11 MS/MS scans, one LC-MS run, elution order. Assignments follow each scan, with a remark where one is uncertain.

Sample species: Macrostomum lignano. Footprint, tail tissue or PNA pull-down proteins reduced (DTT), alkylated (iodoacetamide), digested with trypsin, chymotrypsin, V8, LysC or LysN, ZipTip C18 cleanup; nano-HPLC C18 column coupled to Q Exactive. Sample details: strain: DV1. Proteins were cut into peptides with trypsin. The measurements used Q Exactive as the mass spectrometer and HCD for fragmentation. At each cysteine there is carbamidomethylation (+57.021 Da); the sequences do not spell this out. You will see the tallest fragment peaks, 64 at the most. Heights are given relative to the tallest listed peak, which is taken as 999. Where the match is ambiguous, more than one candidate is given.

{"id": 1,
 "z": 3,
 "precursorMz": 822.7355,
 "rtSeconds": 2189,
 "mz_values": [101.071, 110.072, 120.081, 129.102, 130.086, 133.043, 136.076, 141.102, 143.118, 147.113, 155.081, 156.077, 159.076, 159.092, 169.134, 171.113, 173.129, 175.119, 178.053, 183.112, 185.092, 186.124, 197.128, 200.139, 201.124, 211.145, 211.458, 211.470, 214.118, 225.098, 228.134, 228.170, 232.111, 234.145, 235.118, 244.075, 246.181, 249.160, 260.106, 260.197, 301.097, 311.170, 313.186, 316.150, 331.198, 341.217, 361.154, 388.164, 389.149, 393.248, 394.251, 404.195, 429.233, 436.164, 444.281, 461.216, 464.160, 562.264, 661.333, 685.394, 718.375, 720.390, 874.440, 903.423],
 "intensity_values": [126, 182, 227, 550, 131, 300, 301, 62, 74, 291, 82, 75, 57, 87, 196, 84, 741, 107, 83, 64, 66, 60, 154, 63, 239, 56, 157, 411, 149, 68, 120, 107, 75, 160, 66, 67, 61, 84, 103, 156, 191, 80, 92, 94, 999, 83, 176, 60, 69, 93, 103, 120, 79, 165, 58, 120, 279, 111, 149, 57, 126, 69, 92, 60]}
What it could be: {"TVCVEKDASLGGTCLNVGCIPSK via the M+1 peak": "highly likely"}
Chemical formula: C101H173N29O36S3
Bond coverage: 9 of 22
Fragment matches: y1-H2O 129.102; y1-NH3 130.086; imm(C(cam)) 133.043; y1 147.113; a2 173.129; b2-H2O 183.112; b2 201.124; LGG internal 228.134; y2 234.145; y3-H2O 313.186; y3 331.198; b3 361.154; CLN internal 388.164; CVE internal 389.149; y4 444.281; y6 661.333; y8 874.440; b8 903.423

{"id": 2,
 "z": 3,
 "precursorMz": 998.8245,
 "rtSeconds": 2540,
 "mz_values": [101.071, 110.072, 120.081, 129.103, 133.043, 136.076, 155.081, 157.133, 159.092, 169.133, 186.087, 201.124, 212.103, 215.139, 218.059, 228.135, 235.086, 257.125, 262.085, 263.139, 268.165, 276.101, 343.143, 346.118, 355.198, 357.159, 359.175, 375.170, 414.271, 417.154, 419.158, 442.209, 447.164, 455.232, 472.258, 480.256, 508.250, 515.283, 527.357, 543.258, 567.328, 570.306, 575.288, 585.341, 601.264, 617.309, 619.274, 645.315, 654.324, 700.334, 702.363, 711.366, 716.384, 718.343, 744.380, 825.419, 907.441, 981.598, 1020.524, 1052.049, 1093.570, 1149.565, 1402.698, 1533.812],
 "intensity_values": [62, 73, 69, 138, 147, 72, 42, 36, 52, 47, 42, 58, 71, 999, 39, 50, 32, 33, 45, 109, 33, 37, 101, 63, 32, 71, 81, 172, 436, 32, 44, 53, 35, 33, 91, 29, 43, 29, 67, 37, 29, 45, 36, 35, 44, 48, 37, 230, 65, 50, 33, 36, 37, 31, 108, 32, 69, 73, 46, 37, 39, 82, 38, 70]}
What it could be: {"ALADHHVYLEGTLLKPNMVTCGQACPV": "highly likely"}
Chemical formula: C130H208N36O39S3
Precursor mass error: -1.5 ppm
Bond coverage: 11 of 26
Fragment matches: imm(Q) 101.071; imm(H) 110.072; imm(C(cam)) 133.043; imm(Y) 136.076; a2 157.133; GQ internal 186.087; VT internal 201.124; PN internal 212.103; y2 215.139; CG internal 218.059; GQA internal 257.125; TC internal 262.085; VY internal 263.139; PNM internal 343.143; CGQ internal 346.118; y3-H2O 357.159; y3 375.170; CGQA internal 417.154; PNMV internal 442.209; TCGQ internal 447.164; a5 480.256; b5 508.250; PNMVT internal 543.258; b10 2+ 575.288; b6 645.315; b12 2+ 654.324; a7 716.384; b7 744.380; b8 907.441; b9 1020.524; b19 2+ 1052.049; b20-H2O 2+ 1093.570; b10 1149.565; b13-H2O 1402.698; b14 1533.812

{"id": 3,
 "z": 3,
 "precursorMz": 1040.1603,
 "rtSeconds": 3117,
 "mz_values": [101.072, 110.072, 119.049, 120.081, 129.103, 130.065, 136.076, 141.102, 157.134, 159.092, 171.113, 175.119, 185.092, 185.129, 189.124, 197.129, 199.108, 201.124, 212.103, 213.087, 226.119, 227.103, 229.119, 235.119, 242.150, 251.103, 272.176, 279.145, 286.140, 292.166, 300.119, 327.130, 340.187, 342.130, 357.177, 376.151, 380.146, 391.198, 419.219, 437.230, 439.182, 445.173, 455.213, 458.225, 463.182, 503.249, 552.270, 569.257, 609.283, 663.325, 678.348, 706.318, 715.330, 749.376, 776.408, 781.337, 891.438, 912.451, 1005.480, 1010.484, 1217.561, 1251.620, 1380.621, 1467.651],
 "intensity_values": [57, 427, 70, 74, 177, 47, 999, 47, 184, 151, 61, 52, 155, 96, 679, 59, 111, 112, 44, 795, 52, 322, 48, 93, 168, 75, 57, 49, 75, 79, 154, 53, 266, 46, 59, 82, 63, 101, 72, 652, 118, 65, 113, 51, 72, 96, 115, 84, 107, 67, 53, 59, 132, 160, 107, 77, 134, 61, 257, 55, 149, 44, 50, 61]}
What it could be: {"WIHPEIDNPDYSPDPELYKYTDIGAIG": "highly likely"}
Chemical formula: C144H204N32O46
Precursor mass error: -0.5 ppm
Bond coverage: 9 of 26
Fragment matches: imm(H) 110.072; imm(Y) 136.076; AI-CO internal 157.134; imm(W) 159.092; y2-H2O 171.113; SP internal 185.092; AI internal 185.129; y2 189.124; PE-CO internal 199.108; ID-CO internal 201.124; NP internal 212.103; PD internal 213.087; PE internal 227.103; ID internal 229.119; HP internal 235.119; y3-H2O 242.150; YS internal 251.103; a2 272.176; DIG internal 286.140; YK internal 292.166; SPD internal 300.119; DNP internal 327.130; PEI internal 340.187; DPE internal 342.130; DIGA internal 357.177; PDY internal 376.151; YTD internal 380.146; b3-H2O 419.219; b3 437.230; PDPE internal 439.182; PEID internal 455.213; PDYS internal 463.182; b8 2+ 503.249; PDPEL internal 552.270; PEIDN internal 569.257; b10 2+ 609.283; b5 663.325; PDPELY internal 715.330; b6 776.408; b7 891.438; b8 1005.480; b10 1217.561; b11 1380.621; b12 1467.651

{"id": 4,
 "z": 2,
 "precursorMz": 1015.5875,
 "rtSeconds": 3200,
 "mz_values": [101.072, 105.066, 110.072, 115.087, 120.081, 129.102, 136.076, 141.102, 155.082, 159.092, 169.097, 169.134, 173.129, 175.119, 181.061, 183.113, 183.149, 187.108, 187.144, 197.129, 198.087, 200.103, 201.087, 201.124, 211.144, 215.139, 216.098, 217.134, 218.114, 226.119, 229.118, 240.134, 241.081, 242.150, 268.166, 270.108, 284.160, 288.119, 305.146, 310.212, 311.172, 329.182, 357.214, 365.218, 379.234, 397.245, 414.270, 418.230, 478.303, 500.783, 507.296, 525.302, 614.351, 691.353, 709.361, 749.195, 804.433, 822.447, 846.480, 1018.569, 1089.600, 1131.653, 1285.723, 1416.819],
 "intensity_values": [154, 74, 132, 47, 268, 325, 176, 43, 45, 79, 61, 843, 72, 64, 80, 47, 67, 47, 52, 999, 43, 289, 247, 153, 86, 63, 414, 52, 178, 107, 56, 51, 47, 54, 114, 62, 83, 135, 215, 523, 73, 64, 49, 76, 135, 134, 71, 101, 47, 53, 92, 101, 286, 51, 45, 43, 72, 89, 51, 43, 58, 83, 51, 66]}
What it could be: {"VSVPVIGGHSGVTIIPVISQA": "highly likely"}
Chemical formula: C92H156N24O27
Precursor mass error: +1.6 ppm
Bond coverage: 7 of 20
Fragment matches: imm(Q) 101.072; imm(H) 110.072; b2-H2O 169.097; b2 187.108; y2-H2O 200.103; y2-NH3 201.087; y2 218.114; b3-H2O 268.166; SVP internal 284.160; y3-NH3 288.119; y3 305.146; PVI internal 310.212; ISQ-H2O internal 311.172; ISQ internal 329.182; b4-H2O 365.218; PVIS internal 397.245; y4 418.230; PVISQ internal 525.302; y6 614.351; b9 846.480; b12 1089.600; b14-H2O 1285.723; b15 1416.819

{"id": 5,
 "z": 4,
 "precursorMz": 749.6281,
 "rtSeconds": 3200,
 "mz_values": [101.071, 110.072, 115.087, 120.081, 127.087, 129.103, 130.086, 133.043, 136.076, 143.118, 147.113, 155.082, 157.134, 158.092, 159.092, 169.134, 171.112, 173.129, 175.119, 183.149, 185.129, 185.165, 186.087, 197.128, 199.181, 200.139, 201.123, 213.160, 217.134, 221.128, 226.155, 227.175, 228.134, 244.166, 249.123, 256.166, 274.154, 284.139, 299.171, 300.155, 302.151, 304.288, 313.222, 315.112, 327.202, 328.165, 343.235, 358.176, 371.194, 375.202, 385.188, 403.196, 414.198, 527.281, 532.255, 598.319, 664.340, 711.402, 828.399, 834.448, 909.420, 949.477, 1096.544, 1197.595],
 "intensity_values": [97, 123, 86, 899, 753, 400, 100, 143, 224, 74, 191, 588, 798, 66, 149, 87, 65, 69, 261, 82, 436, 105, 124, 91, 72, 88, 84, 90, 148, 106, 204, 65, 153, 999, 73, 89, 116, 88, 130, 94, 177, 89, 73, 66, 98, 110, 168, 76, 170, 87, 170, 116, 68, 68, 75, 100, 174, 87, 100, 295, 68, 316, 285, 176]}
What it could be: {"ALADIGGIVLANACGPCIGQWDRQDVPK via the M+1 peak": "highly likely"}
Chemical formula: C129H208N38O40S2
Bond coverage: 9 of 27
Fragment matches: imm(Q) 101.071; y1-H2O 129.103; y1-NH3 130.086; imm(C(cam)) 133.043; y1 147.113; a2 157.134; imm(W) 159.092; b2 185.129; y2-H2O 226.155; IGG internal 228.134; y2 244.166; b3 256.166; LAN internal 299.171; LAD internal 300.155; CGP internal 315.112; GGIV internal 327.202; y3 343.235; b4 371.194; b7 598.319; b8 711.402; y14 2+ 828.399

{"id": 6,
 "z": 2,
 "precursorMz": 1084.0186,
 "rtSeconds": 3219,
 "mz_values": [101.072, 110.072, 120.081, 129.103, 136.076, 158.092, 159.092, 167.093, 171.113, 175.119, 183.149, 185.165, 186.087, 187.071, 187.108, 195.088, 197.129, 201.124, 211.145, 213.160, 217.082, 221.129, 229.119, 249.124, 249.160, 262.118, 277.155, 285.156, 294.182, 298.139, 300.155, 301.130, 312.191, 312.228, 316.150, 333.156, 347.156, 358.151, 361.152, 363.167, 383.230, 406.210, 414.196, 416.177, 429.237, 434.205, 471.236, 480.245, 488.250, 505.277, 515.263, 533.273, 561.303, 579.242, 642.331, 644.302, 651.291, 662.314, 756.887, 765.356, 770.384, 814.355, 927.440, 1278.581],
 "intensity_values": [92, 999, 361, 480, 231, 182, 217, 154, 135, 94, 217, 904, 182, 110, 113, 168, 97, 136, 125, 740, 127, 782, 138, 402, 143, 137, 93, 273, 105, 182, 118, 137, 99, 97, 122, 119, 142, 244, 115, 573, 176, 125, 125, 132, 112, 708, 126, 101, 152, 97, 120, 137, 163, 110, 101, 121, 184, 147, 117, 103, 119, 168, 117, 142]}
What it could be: {"TFNAVEVKPDMIGHYLGEF": "more likely than not"}
Fragment matches: imm(H) 110.072; imm(F) 120.081; imm(Y) 136.076; a2 221.129; b2 249.124; NAV internal 285.156; AVE internal 300.155; FNA internal 333.156; GHY internal 358.151; b3 363.167; a4 406.210; NAVE internal 414.196; b4 434.205; IGHY internal 471.236; a5 505.277; b5-H2O 515.263; b5 533.273; b6-H2O 644.302; PDMIGH internal 651.291; b6 662.314; y6 765.356; b14 2+ 770.384; y11 1278.581

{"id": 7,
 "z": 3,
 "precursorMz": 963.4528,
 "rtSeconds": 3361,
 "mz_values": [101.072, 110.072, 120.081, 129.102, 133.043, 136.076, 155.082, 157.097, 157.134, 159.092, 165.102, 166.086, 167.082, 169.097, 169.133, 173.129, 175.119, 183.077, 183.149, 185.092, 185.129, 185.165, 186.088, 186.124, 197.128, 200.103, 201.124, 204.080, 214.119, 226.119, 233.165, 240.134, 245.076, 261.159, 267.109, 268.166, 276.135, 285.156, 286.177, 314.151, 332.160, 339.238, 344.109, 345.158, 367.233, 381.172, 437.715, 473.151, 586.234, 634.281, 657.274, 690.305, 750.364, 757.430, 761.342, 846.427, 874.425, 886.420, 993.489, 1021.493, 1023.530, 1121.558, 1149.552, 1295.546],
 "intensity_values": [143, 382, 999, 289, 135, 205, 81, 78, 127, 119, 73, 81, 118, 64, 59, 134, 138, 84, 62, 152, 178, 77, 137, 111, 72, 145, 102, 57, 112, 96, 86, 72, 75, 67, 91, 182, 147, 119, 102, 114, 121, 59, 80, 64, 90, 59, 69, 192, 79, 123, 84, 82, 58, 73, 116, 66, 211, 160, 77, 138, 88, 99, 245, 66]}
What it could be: {"FRCPEALFQPSFLGMESSGIHETTF": "highly likely"}
Chemical formula: C130H190N32O39S2
Precursor mass error: +1.9 ppm
Bond coverage: 8 of 24
Fragment matches: imm(Q) 101.072; imm(H) 110.072; imm(F) 120.081; imm(C(cam)) 133.043; y1 166.086; PSF-H2O internal 314.151; PSF internal 332.160; b6 2+ 381.172; b7 2+ 437.715; y5 634.281; b5 690.305; b6 761.342; a7 846.427; b7 874.425; b8 1021.493; a9 1121.558; b9 1149.552; y12 1295.546

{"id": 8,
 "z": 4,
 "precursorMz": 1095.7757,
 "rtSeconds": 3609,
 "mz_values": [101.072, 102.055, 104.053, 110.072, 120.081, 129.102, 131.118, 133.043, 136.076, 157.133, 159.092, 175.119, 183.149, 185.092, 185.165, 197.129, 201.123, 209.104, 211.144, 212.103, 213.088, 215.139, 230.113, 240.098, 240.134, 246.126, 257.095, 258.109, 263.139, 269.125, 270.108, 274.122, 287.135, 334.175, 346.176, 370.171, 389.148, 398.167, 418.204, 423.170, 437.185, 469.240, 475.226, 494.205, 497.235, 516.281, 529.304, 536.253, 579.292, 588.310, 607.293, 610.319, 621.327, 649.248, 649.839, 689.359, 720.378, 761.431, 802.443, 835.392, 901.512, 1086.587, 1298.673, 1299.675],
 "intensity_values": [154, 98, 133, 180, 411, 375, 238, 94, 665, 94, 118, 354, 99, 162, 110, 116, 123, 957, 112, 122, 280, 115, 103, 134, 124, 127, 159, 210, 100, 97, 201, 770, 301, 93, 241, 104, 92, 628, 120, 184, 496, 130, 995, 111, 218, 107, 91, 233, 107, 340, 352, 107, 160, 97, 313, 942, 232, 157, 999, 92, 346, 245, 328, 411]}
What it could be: {"LCYVALDFEQEMQTAASSSSLEKSYELPDGQVITIGNER via the M+1 peak": "highly likely"}
Chemical formula: C188H296N48O68S2
Bond coverage: 14 of 38
Fragment matches: imm(Q) 101.072; imm(E) 102.055; imm(M) 104.053; imm(F) 120.081; imm(C(cam)) 133.043; imm(Y) 136.076; y1 175.119; LP-CO internal 183.149; PD-CO internal 185.092; IT-H2O internal 197.129; SL internal 201.123; LP internal 211.144; QT-H2O internal 212.103; PD internal 213.088; IT internal 215.139; QT internal 230.113; EQ-H2O internal 240.098; a2 246.126; EQ internal 258.109; YV internal 263.139; PDG internal 270.108; b2 274.122; y2-NH3 287.135; YVA internal 334.175; QEM internal 389.148; PDGQ internal 398.167; y3 418.204; CYV internal 423.170; b3 437.185; y4 475.226; CYVA internal 494.205; PDGQV internal 497.235; b4 536.253; a5 579.292; y5 588.310; b5 607.293; PDGQVI internal 610.319; y12 2+ 649.839; y6 689.359; b6 720.378; y7 802.443; y8 901.512; y10 1086.587; y12 1298.673; y12 isotope 1299.675

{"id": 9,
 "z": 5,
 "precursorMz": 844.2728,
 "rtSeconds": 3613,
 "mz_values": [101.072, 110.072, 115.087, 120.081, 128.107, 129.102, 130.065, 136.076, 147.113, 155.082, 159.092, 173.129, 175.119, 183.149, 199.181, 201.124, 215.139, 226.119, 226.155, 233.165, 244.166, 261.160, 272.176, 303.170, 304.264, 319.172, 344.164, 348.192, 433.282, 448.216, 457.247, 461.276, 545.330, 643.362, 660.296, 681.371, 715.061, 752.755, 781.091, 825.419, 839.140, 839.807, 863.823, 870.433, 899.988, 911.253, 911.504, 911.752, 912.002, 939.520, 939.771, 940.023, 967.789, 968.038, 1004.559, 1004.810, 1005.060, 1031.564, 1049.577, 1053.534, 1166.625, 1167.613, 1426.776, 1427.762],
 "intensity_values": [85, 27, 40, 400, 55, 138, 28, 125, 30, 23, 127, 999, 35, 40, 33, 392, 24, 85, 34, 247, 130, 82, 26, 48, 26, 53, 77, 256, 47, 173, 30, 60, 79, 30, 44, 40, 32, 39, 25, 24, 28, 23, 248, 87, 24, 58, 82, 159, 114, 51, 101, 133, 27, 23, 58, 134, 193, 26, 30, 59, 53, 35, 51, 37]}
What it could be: {"TVFIIGATNRPDIIDPAILRPGRLDQLIYIPLPDEGSR via the M+2 peak": "about even"}
Fragment matches: imm(Q) 101.072; imm(F) 120.081; imm(Y) 136.076; PG internal 155.082; a2 173.129; y1 175.119; b2 201.124; FI-CO internal 233.165; FI internal 261.160; y3 319.172; b3 348.192; a4 433.282; y4 448.216; b4 461.276; y6 660.296; y23 3+ 863.823; y8 870.433

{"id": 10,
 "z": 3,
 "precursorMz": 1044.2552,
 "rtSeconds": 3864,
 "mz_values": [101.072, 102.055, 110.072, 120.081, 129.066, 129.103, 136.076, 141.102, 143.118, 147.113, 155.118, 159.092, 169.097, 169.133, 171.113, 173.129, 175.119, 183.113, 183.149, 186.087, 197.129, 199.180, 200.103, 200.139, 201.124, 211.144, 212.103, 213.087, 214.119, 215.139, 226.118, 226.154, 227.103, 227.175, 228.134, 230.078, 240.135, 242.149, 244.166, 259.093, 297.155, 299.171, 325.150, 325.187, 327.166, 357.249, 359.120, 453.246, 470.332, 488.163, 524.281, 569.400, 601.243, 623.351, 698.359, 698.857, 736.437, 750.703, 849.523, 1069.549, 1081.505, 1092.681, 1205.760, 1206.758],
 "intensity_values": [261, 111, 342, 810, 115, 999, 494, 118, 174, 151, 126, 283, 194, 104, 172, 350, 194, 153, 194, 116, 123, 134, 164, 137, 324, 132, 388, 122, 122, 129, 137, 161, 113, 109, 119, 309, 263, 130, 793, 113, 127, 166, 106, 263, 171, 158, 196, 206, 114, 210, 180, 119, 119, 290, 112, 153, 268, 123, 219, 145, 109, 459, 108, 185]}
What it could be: {"NDEELNKLLSGVTVAQGGVLPNIQAVLLPK via the M+1 peak": "highly likely"}
Chemical formula: C139H237N37O44
Bond coverage: 12 of 29
Fragment matches: imm(Q) 101.072; imm(E) 102.055; y1-H2O 129.103; y1 147.113; GGV internal 214.119; y2-H2O 226.154; b2 230.078; y2 244.166; VAQ internal 299.171; LPN internal 325.187; y3 357.249; b3 359.120; PNIQ internal 453.246; y4 470.332; b4 488.163; PNIQA internal 524.281; y5 569.400; b5 601.243; PNIQAV internal 623.351; b13-H2O 2+ 698.359; b13-NH3 2+ 698.857; b9 1069.549; y10 1092.681; y11 1205.760; y11 isotope 1206.758

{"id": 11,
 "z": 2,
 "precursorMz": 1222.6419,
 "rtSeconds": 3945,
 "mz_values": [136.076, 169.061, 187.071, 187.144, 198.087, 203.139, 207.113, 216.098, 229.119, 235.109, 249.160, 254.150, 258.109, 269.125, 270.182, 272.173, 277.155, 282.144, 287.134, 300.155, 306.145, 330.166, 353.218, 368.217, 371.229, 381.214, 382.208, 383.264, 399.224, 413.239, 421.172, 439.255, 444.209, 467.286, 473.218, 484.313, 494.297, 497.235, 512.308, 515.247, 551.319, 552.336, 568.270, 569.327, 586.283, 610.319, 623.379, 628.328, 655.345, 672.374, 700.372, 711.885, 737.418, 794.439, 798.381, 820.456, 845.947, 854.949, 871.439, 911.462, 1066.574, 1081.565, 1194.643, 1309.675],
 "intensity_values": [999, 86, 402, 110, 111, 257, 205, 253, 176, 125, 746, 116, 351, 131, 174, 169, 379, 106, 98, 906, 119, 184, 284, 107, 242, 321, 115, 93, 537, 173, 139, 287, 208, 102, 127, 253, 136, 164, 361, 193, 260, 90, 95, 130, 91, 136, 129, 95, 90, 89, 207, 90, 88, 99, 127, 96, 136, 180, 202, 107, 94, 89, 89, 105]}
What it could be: {"EGLVLGMGNPLLDLANTIDAAYLA": "highly likely"}
Chemical formula: C109H178N26O35S
Precursor mass error: +1.0 ppm
Bond coverage: 11 of 23
Fragment matches: imm(Y) 136.076; b2-H2O 169.061; b2 187.071; NT-H2O internal 198.087; y2 203.139; AY-CO internal 207.113; NT internal 216.098; LD internal 229.119; AY internal 235.109; YL-CO internal 249.160; DAA internal 258.109; GNP internal 269.125; GLV internal 270.182; YL internal 277.155; b3-H2O 282.144; ANT internal 287.134; b3 300.155; AAY internal 306.145; TID internal 330.166; a4 371.229; b4-H2O 381.214; GNPL internal 382.208; GLVL internal 383.264; b4 399.224; LDLA internal 413.239; DAAY internal 421.172; PLLD internal 439.255; NTID internal 444.209; a5 484.313; b5-H2O 494.297; b5 512.308; b6-H2O 551.319; PLLDL internal 552.336; b6 569.327; PLLDLA internal 623.379; a7 672.374; b7 700.372; b9 871.439; b11 1081.565; b12 1194.643; b13 1309.675